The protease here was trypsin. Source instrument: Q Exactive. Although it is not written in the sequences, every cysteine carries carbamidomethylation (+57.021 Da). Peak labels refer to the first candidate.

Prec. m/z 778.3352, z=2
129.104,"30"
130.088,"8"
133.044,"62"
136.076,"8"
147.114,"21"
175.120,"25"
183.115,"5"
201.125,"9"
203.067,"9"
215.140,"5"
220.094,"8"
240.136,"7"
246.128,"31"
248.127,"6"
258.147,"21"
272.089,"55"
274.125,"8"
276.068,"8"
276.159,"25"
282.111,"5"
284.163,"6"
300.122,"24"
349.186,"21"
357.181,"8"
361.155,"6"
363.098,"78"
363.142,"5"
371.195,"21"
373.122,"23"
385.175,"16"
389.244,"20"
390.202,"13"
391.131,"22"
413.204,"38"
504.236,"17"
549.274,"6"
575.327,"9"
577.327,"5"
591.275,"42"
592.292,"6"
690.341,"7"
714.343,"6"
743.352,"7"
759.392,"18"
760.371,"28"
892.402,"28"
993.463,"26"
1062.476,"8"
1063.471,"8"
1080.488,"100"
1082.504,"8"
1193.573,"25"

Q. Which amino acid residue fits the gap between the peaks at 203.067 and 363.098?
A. Observed difference: 160.031. Matching residue: cysteine (C) with carbamidomethylation. Residue mass: 160.031.

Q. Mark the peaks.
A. y1+ +K (147.11), y2+ +E (276.16), y3+ +N (390.20), y4+ +N (504.24), y5+ +S (591.28), y6+ +V (690.34), y8+ +DS (892.40), y9+ +T (993.46), y10+ +S (1080.49), y11+ +I (1193.57), b2+ +SD (203.07), b3+ +C (363.10), y1-H2O+ (129.10), y1-NH3+ (130.09), y2-H2O+ (258.15), y10-H2O+ (1062.48), y10-NH3+ (1063.47), internal-IS-H2O (183.12), internal-IS (201.13), internal-CI-CO (246.13), internal-CI (274.13), internal-DC (276.07), internal-CIS (361.16), imm(C(cam)) (133.04)

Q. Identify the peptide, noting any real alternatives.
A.
- SDCISTDSVSNNEK (confidence 99%)